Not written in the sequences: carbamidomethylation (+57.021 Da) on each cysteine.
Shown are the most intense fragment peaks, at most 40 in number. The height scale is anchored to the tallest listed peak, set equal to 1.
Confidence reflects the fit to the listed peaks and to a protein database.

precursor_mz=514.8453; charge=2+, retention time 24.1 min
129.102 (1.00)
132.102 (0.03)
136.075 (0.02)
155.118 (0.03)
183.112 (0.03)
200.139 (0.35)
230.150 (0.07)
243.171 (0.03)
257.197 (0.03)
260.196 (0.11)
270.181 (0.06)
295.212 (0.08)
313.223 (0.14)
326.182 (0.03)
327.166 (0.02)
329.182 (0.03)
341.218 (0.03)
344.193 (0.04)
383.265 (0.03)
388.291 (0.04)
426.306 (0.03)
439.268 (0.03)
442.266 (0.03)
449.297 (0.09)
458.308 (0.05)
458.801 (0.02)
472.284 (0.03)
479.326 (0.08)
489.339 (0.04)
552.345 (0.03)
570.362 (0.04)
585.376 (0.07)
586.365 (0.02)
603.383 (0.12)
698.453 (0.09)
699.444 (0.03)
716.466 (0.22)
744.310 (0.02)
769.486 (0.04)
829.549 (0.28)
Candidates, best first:
1. AKIINTKKL | 0.99
Modifications: none
Monoisotopic mass: 1027.6754 Da
Bonds covered: 8 of 8
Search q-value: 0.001
Observed mass: 1027.676 Da
Termini: one end was not made by the enzyme
Order not fixed by the main ion series: none
Fragment ions:
200.14  b2
829.55  y7
716.47  y6
313.22  b3
603.38  y5
260.20  y2
698.45  y6-H2O
449.30  b8++
295.21  b3-H2O
479.33  y8++
585.38  y5-H2O
230.15  int(TK)
344.19  int(NTK)
388.29  y3
489.34  y4
769.49  b7
699.44  y6-NH3
132.10  y1
442.27  int(IINT)
257.20  int(KK)
472.28  int(NTKK)
329.18  int(INT)
341.22  int(IIN)
426.31  b4
326.18  int(NTK-H2O)
243.17  y2-NH3
183.11  b2-NH3

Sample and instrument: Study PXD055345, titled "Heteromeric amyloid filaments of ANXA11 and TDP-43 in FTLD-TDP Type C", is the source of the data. Sample source (organism): Homo sapiens. Recorded for this sample: material: prefrontal cortex, sarkosyl-insoluble filament extract; clinical group: FTLD-TDP type C; extract: sarkosyl-insoluble, chymotrypsin digest; fraction: 5. Proteins were digested with chymotrypsin. Run on Q Exactive Plus, fragmented with HCD.